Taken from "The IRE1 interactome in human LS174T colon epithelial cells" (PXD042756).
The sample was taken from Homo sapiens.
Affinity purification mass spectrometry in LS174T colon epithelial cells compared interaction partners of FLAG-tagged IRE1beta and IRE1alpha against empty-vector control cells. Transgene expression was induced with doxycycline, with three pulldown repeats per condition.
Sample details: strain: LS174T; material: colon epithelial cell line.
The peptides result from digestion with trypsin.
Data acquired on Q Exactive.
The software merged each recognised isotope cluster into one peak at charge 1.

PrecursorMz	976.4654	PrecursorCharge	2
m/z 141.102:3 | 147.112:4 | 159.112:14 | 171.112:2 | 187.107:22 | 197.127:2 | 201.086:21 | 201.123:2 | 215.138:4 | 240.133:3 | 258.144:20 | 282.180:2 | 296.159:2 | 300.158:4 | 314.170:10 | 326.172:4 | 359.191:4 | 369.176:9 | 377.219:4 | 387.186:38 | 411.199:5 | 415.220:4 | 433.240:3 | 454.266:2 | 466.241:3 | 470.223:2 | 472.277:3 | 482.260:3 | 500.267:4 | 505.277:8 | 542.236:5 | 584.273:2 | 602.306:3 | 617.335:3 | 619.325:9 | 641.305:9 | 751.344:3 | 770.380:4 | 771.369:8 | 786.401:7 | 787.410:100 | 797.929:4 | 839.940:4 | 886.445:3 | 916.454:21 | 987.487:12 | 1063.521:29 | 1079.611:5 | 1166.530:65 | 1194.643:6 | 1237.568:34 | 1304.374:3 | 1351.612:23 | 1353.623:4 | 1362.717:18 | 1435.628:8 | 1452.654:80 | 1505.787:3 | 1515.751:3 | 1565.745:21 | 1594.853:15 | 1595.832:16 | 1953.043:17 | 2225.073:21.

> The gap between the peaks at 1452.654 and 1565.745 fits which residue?
Observed difference: 113.091. Matching residue: leucine or isoleucine (L/I). Residue mass: 113.084.

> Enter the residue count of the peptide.
18 residues in total.

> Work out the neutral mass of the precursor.
1950.916 Da, from (m/z − 1.00728) × 2.

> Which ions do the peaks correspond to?
- 787.410: y7
- 1452.654: y13
- 1166.530: y10
- 387.186: b4
- 1237.568: y11
- 1063.521: y9
- 1351.612: y12
- 187.107: b2
- 1565.745: y14
- 201.086: internal AE
- 916.454: y8
- 258.144: b3
- 159.112: a2
- 314.170: internal AEI
- 369.176: b4-H2O
- 619.325: y5
- 641.305: internal PANQMV
- 1435.628: y13-NH3
- 505.277: y4
- 786.401: b8
- 542.236: internal PANQM
- 411.199: internal PANQ
- 147.112: y1
- 215.138: internal IT
- 377.219: y3
- 359.191: a4
- 500.267: b5
- 770.380: y7-NH3
- 415.220: internal AEIT
- 472.277: a5
- 482.260: b5-H2O
- 240.133: b3-H2O
- 171.112: internal VA
- 296.159: internal AEI-H2O
- 197.127: internal IT-H2O

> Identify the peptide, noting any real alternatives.
SVAEITNACFEPANQMVK
Probability correct: 99%
Alternative assignments: none

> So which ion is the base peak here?
The signal at m/z 787.410 is annotated y7: the last 7 residues (PANQMVK), charge 1+.

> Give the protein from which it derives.
Tubulin alpha-1A chain (TUBA1A, Q71U36), residues 287 to 304; the same sequence is also encoded elsewhere (other genes: 4).

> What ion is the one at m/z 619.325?
m/z 619.325 is identified as y5, representing the last 5 residues (NQMVK), charge 1+.

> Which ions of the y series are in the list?
y1, y3, y4, y5, y7, y8, y9, y10, y11, y12, y13 and y14.